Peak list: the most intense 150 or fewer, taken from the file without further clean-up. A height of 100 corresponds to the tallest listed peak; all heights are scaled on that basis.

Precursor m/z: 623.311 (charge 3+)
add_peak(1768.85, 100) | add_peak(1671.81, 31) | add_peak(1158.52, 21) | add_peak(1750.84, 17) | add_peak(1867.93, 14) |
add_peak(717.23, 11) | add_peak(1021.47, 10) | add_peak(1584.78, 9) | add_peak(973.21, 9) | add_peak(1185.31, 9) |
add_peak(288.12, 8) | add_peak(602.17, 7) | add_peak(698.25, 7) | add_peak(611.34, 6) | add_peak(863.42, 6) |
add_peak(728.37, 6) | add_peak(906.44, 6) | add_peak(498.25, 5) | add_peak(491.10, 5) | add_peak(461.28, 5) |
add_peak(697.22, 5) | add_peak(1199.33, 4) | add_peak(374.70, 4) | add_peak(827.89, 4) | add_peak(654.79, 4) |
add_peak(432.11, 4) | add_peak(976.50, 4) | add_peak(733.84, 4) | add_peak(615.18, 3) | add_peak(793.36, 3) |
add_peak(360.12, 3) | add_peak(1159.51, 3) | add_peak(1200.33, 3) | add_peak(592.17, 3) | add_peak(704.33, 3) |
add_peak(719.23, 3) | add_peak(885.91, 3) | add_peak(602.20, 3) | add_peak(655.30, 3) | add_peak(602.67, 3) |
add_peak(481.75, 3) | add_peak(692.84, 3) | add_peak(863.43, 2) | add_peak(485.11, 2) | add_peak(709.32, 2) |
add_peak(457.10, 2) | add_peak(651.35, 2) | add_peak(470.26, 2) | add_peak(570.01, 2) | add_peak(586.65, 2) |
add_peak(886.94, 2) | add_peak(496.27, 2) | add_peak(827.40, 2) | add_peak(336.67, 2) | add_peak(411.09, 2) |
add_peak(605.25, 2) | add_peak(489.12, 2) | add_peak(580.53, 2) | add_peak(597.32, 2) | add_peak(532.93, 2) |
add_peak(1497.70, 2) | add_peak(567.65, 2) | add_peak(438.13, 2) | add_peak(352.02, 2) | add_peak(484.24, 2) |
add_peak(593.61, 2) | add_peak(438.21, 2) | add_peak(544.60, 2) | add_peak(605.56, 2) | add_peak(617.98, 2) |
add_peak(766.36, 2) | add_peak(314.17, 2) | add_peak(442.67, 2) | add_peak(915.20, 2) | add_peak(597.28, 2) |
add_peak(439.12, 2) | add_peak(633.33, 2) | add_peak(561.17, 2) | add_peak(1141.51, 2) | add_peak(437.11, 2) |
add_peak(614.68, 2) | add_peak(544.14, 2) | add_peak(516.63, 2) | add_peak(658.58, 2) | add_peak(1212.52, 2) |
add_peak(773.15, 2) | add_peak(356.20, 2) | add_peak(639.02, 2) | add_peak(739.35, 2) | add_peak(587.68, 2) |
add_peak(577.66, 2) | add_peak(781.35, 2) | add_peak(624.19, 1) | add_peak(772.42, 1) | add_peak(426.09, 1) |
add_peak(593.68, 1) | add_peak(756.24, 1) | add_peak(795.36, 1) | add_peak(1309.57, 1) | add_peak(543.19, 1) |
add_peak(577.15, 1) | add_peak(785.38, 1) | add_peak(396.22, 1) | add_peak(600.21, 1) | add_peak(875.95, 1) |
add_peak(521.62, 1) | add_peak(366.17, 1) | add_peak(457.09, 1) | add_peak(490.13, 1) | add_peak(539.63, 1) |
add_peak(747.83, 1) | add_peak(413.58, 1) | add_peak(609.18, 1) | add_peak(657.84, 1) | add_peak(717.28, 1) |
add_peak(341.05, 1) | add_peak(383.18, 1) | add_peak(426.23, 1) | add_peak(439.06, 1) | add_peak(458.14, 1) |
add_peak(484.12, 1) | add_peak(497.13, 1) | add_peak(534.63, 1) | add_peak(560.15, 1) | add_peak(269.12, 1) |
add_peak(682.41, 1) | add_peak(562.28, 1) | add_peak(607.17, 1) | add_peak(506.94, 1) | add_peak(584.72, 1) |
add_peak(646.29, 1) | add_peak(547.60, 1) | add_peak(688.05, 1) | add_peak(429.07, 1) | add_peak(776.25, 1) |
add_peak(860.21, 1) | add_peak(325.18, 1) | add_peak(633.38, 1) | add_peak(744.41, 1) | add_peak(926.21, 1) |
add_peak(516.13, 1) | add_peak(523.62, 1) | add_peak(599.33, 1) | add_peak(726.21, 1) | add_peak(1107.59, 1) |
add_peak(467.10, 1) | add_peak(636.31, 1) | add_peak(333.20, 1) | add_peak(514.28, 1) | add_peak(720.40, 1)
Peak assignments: y3 +WKK (461.28), y5 +GD (633.33), y6 +C(cam) (793.36), y7 +I (906.44), y8 +D (1021.47), y9 +H (1158.52), y10^2 +I (636.31), y11^2 +L (692.84), y12^2 +A (728.37), y13 +E (1584.78), y14 +S (1671.81), y15 +P (1768.85), b5 (484.24), b6 +L (597.32), b9^2 +IHD (481.75), b13^2 (704.33), y9-NH3 (1141.51), y14-H2O^2 (827.40), y14-NH3^2 (827.89), y15-H2O (1750.84), precursor (1867.93), SEA internal (288.12), EAL internal (314.17), PSEAL internal (498.25)
What it could be:
* VPSEALIHDIC(cam)GDWKK - firm, 99%
Molecular formula: C83H130N22O25S | Calculated mass: 1866.9298 Da | Intensity explained: 48% | Protein's organism: Bos taurus | Peptide ends: one end was not made by the enzyme

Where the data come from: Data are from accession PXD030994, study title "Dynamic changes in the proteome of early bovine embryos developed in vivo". Origin (species): Bos taurus. The sample: strain: Holstein (donor dams); material: pooled embryos; setting: developed in vivo; time: 8-12 cell stage. Digestion: trypsin. Acquisition was done on timsTOF Pro.